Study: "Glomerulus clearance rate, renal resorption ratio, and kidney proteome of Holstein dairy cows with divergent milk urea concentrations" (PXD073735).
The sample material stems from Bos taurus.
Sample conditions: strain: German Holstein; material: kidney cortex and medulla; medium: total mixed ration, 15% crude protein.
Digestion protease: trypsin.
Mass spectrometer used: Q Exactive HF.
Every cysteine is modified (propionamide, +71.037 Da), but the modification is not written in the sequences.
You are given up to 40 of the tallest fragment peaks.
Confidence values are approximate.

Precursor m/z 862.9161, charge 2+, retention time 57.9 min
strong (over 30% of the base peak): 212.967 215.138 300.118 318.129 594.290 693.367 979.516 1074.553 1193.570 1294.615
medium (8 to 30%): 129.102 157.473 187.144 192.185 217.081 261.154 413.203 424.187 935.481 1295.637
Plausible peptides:
1. SETITEEELVGLM[Dioxidation]NK [high, 90%]
PTMs: dioxidation on M13
Mass error: -0.6 ppm
Share of listed intensity explained: 73%
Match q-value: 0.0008
Neutral mass: 1723.818 Da
Order not fixed by the main ion series: S1-E2, E8-L9, G11-L12, N14-K15
Fragment assignments:
| m/z | ion |
|---|---|
| 129.102 | y1-H2O |
| 187.144 | int. TI-CO |
| 215.138 | int. TI |
| 217.081 | b2 |
| 261.154 | y2 |
| 300.118 | b3-H2O |
| 318.129 | b3 |
| 413.203 | b4-H2O |
| 424.187 | y3 |
| 594.290 | y5 |
| 693.367 | y6 |
| 935.481 | y8 |
| 1193.570 | y10 |
| 1294.615 | y11 |